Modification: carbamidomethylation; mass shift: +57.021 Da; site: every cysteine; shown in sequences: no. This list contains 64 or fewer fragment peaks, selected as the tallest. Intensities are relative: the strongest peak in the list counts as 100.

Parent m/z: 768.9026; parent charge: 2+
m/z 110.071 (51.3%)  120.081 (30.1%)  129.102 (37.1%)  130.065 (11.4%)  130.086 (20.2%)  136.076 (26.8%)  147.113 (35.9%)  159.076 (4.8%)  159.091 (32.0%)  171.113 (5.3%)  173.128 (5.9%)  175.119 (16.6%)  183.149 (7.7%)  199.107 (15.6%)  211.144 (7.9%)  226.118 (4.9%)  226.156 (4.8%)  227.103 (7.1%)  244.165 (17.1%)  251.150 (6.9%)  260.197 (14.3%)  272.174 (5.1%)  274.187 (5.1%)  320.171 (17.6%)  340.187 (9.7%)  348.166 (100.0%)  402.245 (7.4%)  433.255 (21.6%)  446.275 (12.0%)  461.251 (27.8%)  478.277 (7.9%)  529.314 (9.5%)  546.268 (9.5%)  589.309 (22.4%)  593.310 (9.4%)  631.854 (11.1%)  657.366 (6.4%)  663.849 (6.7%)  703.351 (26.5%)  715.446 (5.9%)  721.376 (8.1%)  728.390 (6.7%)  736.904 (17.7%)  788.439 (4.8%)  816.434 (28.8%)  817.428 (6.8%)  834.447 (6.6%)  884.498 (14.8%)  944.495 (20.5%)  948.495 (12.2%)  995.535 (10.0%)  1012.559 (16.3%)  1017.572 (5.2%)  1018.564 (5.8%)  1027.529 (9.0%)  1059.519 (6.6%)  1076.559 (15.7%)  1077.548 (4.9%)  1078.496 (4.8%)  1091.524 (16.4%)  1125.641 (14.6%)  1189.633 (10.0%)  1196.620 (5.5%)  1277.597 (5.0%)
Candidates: {"(pyro)-QVHLQNIQM(ox)WIK": 0.99}
Monoisotopic mass: 1535.7919 Da
Precursor mass error: -0.8 ppm
Matched intensity: 74%
Bond coverage: 10 of 11
Organism: Aedes aegypti
Precursor neutral mass: 1535.791 Da
Order not shown by the fragments: Q1-V2
Explained peaks: 147.113 -> y1; 260.197 -> y2; 446.275 -> y3; 593.310 -> y4; 721.376 -> y5; 834.447 -> y6; 948.495 -> y7; 1076.559 -> y8; 1189.633 -> y9; 663.849 -> y10^2; 348.166 -> b3; 461.251 -> b4; 589.309 -> b5; 703.351 -> b6; 816.434 -> b7; 944.495 -> b8; 1091.524 -> b9; 546.268 -> b9^2; 1277.597 -> b10; 129.102 -> y1-H2O; 130.086 -> y1-NH3; 529.314 -> y4-CH4SO; 657.366 -> y5-CH4SO; 817.428 -> y6-NH3; 884.498 -> y7-CH4SO; 1012.559 -> y8-CH4SO; 1059.519 -> y8-NH3; 1125.641 -> y9-CH4SO; 631.854 -> y10-CH4SO^2; 1027.529 -> b9-CH4SO; 320.171 -> a3; 433.255 -> a4; 788.439 -> a7; 736.904 -> precursor-CH4SO^2; 251.150 -> internal HL; 478.277 -> internal VHLQ; 110.071 -> immonium H; 159.091 -> immonium W

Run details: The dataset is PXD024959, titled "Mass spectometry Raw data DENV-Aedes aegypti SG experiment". The study's record names Aedes aegypti and Dengue virus. Enzyme: trypsin.